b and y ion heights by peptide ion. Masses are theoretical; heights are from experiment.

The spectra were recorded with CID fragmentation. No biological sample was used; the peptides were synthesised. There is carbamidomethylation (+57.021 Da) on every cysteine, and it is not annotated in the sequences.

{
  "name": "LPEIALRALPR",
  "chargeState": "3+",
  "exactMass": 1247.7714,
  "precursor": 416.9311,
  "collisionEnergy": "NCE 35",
  "mz_values": [136.5895, 175.1190, 211.1441, 272.1717, 306.7007, 340.1867, 363.2427, 385.2558, 397.2502, 398.7612, 432.7687, 453.2708, 455.3033, 456.2929, 489.3108, 519.8246, 524.3079, 568.3510, 612.3940, 637.3920, 864.5302, 977.6143],
  "intensity_values": [1, 1, 4, 1, 1, 2, 1, 1, 1, 4, 1, 1, 10, 2, 1, 53, 1, 100, 1, 1, 1, 1],
  "label": ["y(2)++", "y(1)", "b(2)", "y(2)", "y(5)++", "b(3)", "y(6)++", "y(3)", "b(7)++", "y(7)++", "b(8)++", "b(4)", "y(8)++", "y(4)", "b(9)++", "y(9)++", "b(5)", "y(10)++", "y(5)", "b(6)", "b(8)", "b(9)"]
}

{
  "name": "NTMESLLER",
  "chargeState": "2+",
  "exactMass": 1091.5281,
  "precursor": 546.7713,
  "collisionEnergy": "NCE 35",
  "mz_values": [175.1190, 216.0979, 304.1616, 309.1845, 347.1384, 417.2456, 439.2260, 476.1810, 530.3297, 563.2130, 617.3617, 676.2971, 746.4043, 789.3811, 877.4448, 918.4237, 978.4924],
  "intensity_values": [15, 36, 21, 1, 12, 35, 23, 25, 23, 3, 48, 9, 77, 8, 100, 10, 1],
  "label": ["y(1)", "b(2)", "y(2)", "y(5)++", "b(3)", "y(3)", "y(7)++", "b(4)", "y(4)", "b(5)", "y(5)", "b(6)", "y(6)", "b(7)", "y(7)", "b(8)", "y(8)"]
}

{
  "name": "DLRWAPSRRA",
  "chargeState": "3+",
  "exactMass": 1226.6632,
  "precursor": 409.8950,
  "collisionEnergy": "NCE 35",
  "mz_values": [193.1133, 229.1183, 245.1482, 246.1561, 293.6746, 321.6715, 329.1932, 385.2194, 402.2572, 413.7140, 422.2328, 489.2892, 491.7645, 571.2987, 586.3420, 642.3358, 657.3791, 739.3886, 826.4206, 843.4584, 982.5217],
  "intensity_values": [1, 7, 1, 4, 16, 10, 16, 14, 2, 3, 96, 1, 100, 10, 2, 25, 1, 1, 1, 1, 1],
  "label": ["b(3)++", "b(2)", "y(4)++", "y(2)", "y(5)++", "b(5)++", "y(6)++", "b(3)", "y(3)", "b(7)++", "y(7)++", "y(4)", "b(8)++", "b(4)", "y(5)", "b(5)", "y(6)", "b(6)", "b(7)", "y(7)", "b(8)"]
}

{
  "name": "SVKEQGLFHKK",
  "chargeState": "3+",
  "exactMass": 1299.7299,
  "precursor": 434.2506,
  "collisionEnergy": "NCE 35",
  "mz_values": [138.1075, 147.1128, 158.1050, 187.1077, 206.6370, 275.2078, 280.1712, 315.1663, 315.2027, 336.7132, 365.2239, 371.7083, 412.2667, 429.2532, 444.2453, 445.2425, 493.7745, 513.7720, 557.8220, 559.3351, 572.3038, 577.8195, 607.3562, 629.3253, 672.4191, 729.4406, 742.4094, 857.4992, 889.4778, 986.5418],
  "intensity_values": [1, 6, 1, 8, 1, 4, 7, 2, 2, 3, 3, 3, 11, 3, 4, 1, 12, 6, 100, 19, 2, 18, 2, 6, 1, 2, 3, 1, 1, 1],
  "label": ["y(2)++", "y(1)", "b(3)++", "b(2)", "y(3)++", "y(2)", "y(4)++", "b(6)++", "b(3)", "y(5)++", "y(6)++", "b(7)++", "y(3)", "y(7)++", "b(4)", "b(8)++", "y(8)++", "b(9)++", "y(9)++", "y(4)", "b(5)", "b(10)++", "y(10)++", "b(6)", "y(5)", "y(6)", "b(7)", "y(7)", "b(8)", "y(8)"]
}

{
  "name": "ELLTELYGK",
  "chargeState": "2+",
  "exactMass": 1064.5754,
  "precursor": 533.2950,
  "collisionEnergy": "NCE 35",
  "mz_values": [204.1343, 240.6445, 243.1339, 305.1658, 355.6896, 356.2180, 367.1976, 412.2316, 457.2657, 480.2816, 586.3083, 609.3243, 699.3923, 710.3719, 823.4560, 862.4557, 919.4771, 936.5400],
  "intensity_values": [41, 1, 15, 2, 5, 9, 70, 42, 3, 55, 2, 84, 5, 100, 36, 5, 3, 1],
  "label": ["y(2)", "y(4)++", "b(2)", "y(5)++", "y(6)++", "b(3)", "y(3)", "y(7)++", "b(4)", "y(4)", "b(5)", "y(5)", "b(6)", "y(6)", "y(7)", "b(7)", "b(8)", "y(8)"]
}

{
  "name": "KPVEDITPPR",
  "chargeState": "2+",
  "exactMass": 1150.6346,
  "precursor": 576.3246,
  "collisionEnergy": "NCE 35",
  "mz_values": [175.1190, 226.1550, 272.1717, 285.1501, 292.1818, 325.2234, 369.2245, 414.2165, 454.2660, 463.7507, 470.2722, 512.2771, 569.2930, 583.3562, 682.3770, 698.3832, 783.4247, 827.4258, 880.4775, 926.4942, 977.5302, 1023.5469],
  "intensity_values": [3, 9, 2, 1, 1, 5, 41, 1, 7, 2, 27, 100, 28, 38, 13, 32, 28, 69, 2, 48, 2, 81],
  "label": ["y(1)", "b(2)", "y(2)", "b(5)++", "y(5)++", "b(3)", "y(3)", "y(7)++", "b(4)", "y(8)++", "y(4)", "y(9)++", "b(5)", "y(5)", "b(6)", "y(6)", "b(7)", "y(7)", "b(8)", "y(8)", "b(9)", "y(9)"]
}

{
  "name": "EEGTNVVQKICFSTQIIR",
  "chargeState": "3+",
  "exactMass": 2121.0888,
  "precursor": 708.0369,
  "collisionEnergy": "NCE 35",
  "mz_values": [201.1472, 259.0925, 265.1765, 288.2030, 316.1139, 359.2163, 401.2871, 417.1616, 432.7505, 493.2511, 529.3456, 531.2045, 549.7931, 569.3079, 630.2729, 630.3933, 633.3553, 697.3846, 703.3427, 717.4254, 729.3414, 746.8586, 746.9189, 796.4531, 797.3825, 853.4745, 857.4000, 861.4118, 864.4938, 903.9984, 917.9538, 932.5091, 985.4949, 997.0304, 1024.5244, 1098.5790, 1137.6085, 1258.6096, 1265.7035, 1405.6780, 1492.7101, 1492.8304],
  "intensity_values": [1, 2, 1, 9, 2, 2, 8, 3, 5, 5, 13, 2, 9, 6, 31, 31, 30, 39, 1, 26, 9, 100, 100, 23, 9, 23, 8, 10, 40, 4, 11, 29, 4, 2, 36, 4, 2, 1, 1, 1, 1, 1],
  "label": ["y(3)++", "b(2)", "y(4)++", "y(2)", "b(3)", "y(6)++", "y(3)", "b(4)", "y(7)++", "b(9)++", "y(4)", "b(5)", "b(10)++", "y(9)++", "b(6)", "y(5)", "y(10)++", "y(11)++", "b(12)++", "y(6)", "b(7)", "b(13)++", "y(12)++", "y(13)++", "b(14)++", "y(14)++", "b(8)", "b(15)++", "y(7)", "y(15)++", "b(16)++", "y(16)++", "b(9)", "y(17)++", "y(8)", "b(10)", "y(9)", "b(11)", "y(10)", "b(12)", "b(13)", "y(12)"]
}

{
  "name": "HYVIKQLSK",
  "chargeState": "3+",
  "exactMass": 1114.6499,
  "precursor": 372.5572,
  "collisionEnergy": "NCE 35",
  "mz_values": [117.5761, 147.1128, 234.1448, 238.1474, 257.1446, 301.1295, 302.1949, 321.1921, 347.2289, 358.7369, 385.2214, 400.1979, 408.2711, 441.7634, 475.2875, 485.2794, 489.8028, 513.2820, 603.3824, 641.3770, 716.4665, 769.4355, 815.5349, 882.5196],
  "intensity_values": [1, 25, 20, 14, 2, 50, 20, 13, 48, 17, 15, 66, 27, 24, 75, 63, 89, 100, 26, 24, 5, 1, 1, 1],
  "label": ["y(2)++", "y(1)", "y(2)", "y(4)++", "b(4)++", "b(2)", "y(5)++", "b(5)++", "y(3)", "y(6)++", "b(6)++", "b(3)", "y(7)++", "b(7)++", "y(4)", "b(8)++", "y(8)++", "b(4)", "y(5)", "b(5)", "y(6)", "b(6)", "y(7)", "b(7)"]
}

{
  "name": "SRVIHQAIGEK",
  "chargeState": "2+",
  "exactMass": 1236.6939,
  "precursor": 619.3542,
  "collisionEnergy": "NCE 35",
  "mz_values": [244.1404, 259.1526, 276.1554, 297.1795, 333.1768, 343.2088, 361.2088, 391.7114, 396.7274, 446.2609, 448.2534, 453.2694, 456.2929, 481.7802, 497.7876, 517.2980, 546.3015, 593.3518, 645.3566, 721.4104, 782.4155, 792.4475, 895.4996, 905.5316, 962.5530, 994.5680, 1091.5956],
  "intensity_values": [9, 2, 11, 4, 40, 4, 22, 1, 39, 29, 2, 23, 50, 22, 5, 29, 81, 78, 16, 36, 100, 41, 8, 85, 32, 14, 37],
  "label": ["b(2)", "y(5)++", "y(2)", "b(5)++", "y(3)", "b(3)", "b(6)++", "y(7)++", "b(7)++", "y(4)", "y(8)++", "b(8)++", "b(4)", "b(9)++", "y(9)++", "y(5)", "b(10)++", "b(5)", "y(6)", "b(6)", "y(7)", "b(7)", "y(8)", "b(8)", "b(9)", "y(9)", "b(10)"]
}

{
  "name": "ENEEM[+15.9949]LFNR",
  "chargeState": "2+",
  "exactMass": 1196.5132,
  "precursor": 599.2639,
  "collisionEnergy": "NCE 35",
  "mz_values": [175.1190, 244.0928, 289.1619, 373.1354, 413.1998, 436.2303, 477.7211, 502.1780, 534.7426, 549.3143, 649.2134, 696.3497, 762.2974, 825.3923, 909.3658, 954.4349, 1023.4088],
  "intensity_values": [6, 4, 70, 4, 4, 100, 8, 3, 3, 77, 3, 44, 9, 33, 8, 19, 5],
  "label": ["y(1)", "b(2)", "y(2)", "b(3)", "y(6)++", "y(3)", "y(7)++", "b(4)", "y(8)++", "y(4)", "b(5)", "y(5)", "b(6)", "y(6)", "b(7)", "y(7)", "b(8)"]
}

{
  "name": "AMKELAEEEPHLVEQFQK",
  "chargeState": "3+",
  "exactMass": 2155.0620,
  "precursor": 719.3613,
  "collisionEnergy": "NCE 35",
  "mz_values": [275.1714, 287.1569, 331.1798, 340.1741, 387.1967, 422.2398, 446.2504, 460.2224, 514.7798, 516.2393, 550.2984, 563.3062, 564.7657, 573.3065, 627.8275, 633.2952, 644.3436, 679.3409, 689.8372, 692.3488, 739.3714, 756.8701, 773.3862, 778.4094, 792.3887, 803.8927, 848.9307, 867.9220, 891.4935, 902.4288, 913.4520, 941.4562, 977.4995, 1005.4855, 1028.5524, 1031.4714, 1125.6051, 1128.5242, 1254.6477, 1265.5830, 1378.6671, 1383.6903, 1606.7781],
  "intensity_values": [2, 2, 6, 3, 3, 3, 2, 26, 8, 4, 12, 84, 9, 22, 8, 15, 16, 20, 16, 39, 7, 24, 10, 27, 69, 9, 75, 11, 26, 12, 100, 14, 48, 18, 4, 25, 17, 1, 2, 3, 1, 2, 1],
  "label": ["y(2)", "b(5)++", "b(3)", "y(5)++", "b(7)++", "y(3)", "y(7)++", "b(4)", "y(8)++", "b(9)++", "y(4)", "y(9)++", "b(10)++", "b(5)", "y(10)++", "b(11)++", "b(6)", "y(5)", "b(12)++", "y(11)++", "b(13)++", "y(12)++", "b(7)", "y(6)", "y(13)++", "b(14)++", "y(14)++", "b(15)++", "y(7)", "b(8)", "y(15)++", "b(16)++", "y(16)++", "b(17)++", "y(8)", "b(9)", "y(9)", "b(10)", "y(10)", "b(11)", "b(12)", "y(11)", "b(14)"]
}